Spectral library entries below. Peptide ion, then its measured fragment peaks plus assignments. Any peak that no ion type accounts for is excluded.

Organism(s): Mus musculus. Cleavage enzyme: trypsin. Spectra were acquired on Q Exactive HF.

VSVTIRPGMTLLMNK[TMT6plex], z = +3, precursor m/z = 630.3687
159.113 ... 15 a2 | 187.108 ... 14 b2 | 230.171 ... 100 tag ion | 268.166 ... 6 b3-H2O | 376.276 ... 48 y1 | 473.293 ... 9 y2-NH3
490.319 ... 50 y2 | 621.360 ... 39 y3 | 656.410 ... 8 b6 | 734.444 ... 12 y4 | 1014.577 ... 12 a10 | 1024.562 ... 9 b10-H2O
1042.573 ... 9 b10
Assignment confidence: very strong, 99%

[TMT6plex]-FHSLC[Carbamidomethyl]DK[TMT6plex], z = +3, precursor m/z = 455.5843
120.081 ... 6 imm. F | 133.043 ... 11 imm. C(cam) | 225.098 ... 4 internal HS | 230.170 ... 100 tag ion | 257.652 ... 40 b2^2+ | 292.163 ... 16 b3-H2O^2+
301.168 ... 17 b3^2+ | 349.243 ... 20 a1 | 376.275 ... 53 y1 | 377.238 ... 65 b1 | 486.302 ... 15 a2 | 491.302 ... 24 y2
514.297 ... 30 b2 | 573.334 ... 6 a3 | 583.318 ... 12 b3-H2O | 601.329 ... 14 b3 | 651.332 ... 23 y3 | 764.416 ... 3 y4
Assignment confidence: very strong, 99%

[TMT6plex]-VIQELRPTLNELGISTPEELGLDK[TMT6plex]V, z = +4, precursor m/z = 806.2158
143.118 ... 11 internal LG-CO | 171.113 ... 8 internal LG | 199.108 ... 35 internal PT | 227.103 ... 56 internal PE | 230.170 ... 90 tag ion | 259.092 ... 8 internal EE
301.244 ... 14 a1 | 328.150 ... 8 internal TPE | 329.239 ... 26 b1 | 356.145 ... 46 internal PEE | 442.323 ... 12 b2 | 475.344 ... 71 y2
570.381 ... 9 b3 | 590.371 ... 39 y3 | 640.401 ... 8 b9^2+ | 643.398 ... 10 internal GLDK[TMT6plex] | 697.422 ... 24 b10^2+ | 699.424 ... 17 b4
703.455 ... 21 y4 | 760.477 ... 63 y5 | 761.943 ... 77 b11^2+ | 818.486 ... 26 b12^2+ | 846.996 ... 100 b13^2+ | 873.561 ... 15 y6
903.538 ... 22 b14^2+ | 938.049 ... 19 b15-H2O^2+ | 947.054 ... 13 b15^2+ | 989.074 ... 8 b16-NH3^2+ | 1002.604 ... 7 y7 | 1228.700 ... 13 y9
Assignment confidence: very strong, 99%